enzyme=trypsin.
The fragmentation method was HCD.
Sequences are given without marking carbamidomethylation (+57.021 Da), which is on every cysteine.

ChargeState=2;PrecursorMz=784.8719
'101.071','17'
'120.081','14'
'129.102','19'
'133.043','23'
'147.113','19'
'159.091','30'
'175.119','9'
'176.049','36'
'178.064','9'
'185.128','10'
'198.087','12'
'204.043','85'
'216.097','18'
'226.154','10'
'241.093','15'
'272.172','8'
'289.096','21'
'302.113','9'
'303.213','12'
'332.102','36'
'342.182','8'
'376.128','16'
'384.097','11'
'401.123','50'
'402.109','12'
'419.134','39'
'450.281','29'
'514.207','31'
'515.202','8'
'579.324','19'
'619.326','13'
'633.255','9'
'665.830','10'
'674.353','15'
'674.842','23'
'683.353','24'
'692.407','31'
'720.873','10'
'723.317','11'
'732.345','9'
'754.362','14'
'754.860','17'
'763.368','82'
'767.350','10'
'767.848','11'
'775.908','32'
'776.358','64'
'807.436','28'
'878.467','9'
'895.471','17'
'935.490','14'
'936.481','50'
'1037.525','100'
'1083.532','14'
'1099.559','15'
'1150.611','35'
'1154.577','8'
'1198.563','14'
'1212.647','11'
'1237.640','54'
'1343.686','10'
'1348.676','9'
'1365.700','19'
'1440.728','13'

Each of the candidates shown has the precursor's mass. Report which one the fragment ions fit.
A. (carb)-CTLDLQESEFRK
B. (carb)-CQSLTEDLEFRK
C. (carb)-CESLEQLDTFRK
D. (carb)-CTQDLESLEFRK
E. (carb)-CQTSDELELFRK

Result: B, (carb)-CQSLTEDLEFRK.

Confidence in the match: confident
Matched peaks:
mz,ion
1037.525,y8
204.043,b1
776.358,prec-NH3^2
1237.640,y10
936.481,y7
401.123,b3-H2O
419.134,b3
332.102,b2
176.049,a1
1150.611,y9
514.207,b4-H2O
692.407,y5
450.281,y3
807.436,y6
683.353,y11^2
674.842,y11-NH3^2
133.043,imm(C(cam))
1365.700,y11
579.324,y4
129.102,y1-H2O
147.113,y1
216.097,int(QS)
101.071,imm(Q)
674.353,y11-H2O^2
120.081,imm(F)
619.326,y10^2
303.213,y2
198.087,int(QS-H2O)
402.109,b3-NH3
1348.676,y11-NH3